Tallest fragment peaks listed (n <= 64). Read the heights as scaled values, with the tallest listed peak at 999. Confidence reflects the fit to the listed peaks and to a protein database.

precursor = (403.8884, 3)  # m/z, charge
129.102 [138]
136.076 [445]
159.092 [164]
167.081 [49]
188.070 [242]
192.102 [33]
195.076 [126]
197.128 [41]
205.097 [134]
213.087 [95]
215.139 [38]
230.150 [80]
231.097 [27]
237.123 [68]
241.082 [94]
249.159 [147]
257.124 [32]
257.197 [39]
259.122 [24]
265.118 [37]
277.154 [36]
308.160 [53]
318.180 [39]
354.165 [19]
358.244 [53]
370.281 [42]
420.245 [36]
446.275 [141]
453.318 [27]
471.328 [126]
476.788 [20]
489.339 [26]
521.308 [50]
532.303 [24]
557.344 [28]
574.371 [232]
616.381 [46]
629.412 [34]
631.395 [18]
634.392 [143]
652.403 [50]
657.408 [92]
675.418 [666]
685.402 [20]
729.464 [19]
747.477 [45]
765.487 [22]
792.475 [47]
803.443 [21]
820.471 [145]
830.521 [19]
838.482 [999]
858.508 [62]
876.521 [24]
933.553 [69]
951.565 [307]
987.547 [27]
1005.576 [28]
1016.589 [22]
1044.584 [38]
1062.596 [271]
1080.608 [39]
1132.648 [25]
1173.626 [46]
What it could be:
* EELYTKKLW, confident, 99%
Chemical formula: C58H88N12O16; Bond coverage: 8 of 8; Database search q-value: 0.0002; Source protein: 26S proteasome non-ATPase regulatory subunit 13 (PSMD13, Q9UNM6); Residues: 26-34; Observed mass: 1208.643 Da
Matched peaks:
- 136.076: Y immonium
- 159.092: W immonium
- 205.097: y1
- 230.150: internal TK
- 231.097: a2
- 237.123: internal YT-CO
- 241.082: b2-H2O
- 249.159: internal LY-CO
- 257.197: internal KK
- 265.118: internal YT
- 277.154: internal LY
- 318.180: y2
- 354.165: b3-H2O
- 358.244: internal TKK
- 370.281: internal KKL
- 446.275: y3
- 471.328: internal TKKL
- 521.308: internal YTKK
- 557.344: y4-NH3
- 574.371: y4
- 657.408: y5-H2O
- 675.418: y5
- 820.471: y6-H2O
- 838.482: y6
- 933.553: y7-H2O
- 951.565: y7
- 987.547: b8-H2O
- 1062.596: y8-H2O
- 1080.608: y8

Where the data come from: The sample originates from Homo sapiens. Digestion protocol: none (no protease). Data were collected on Orbitrap Fusion Lumos.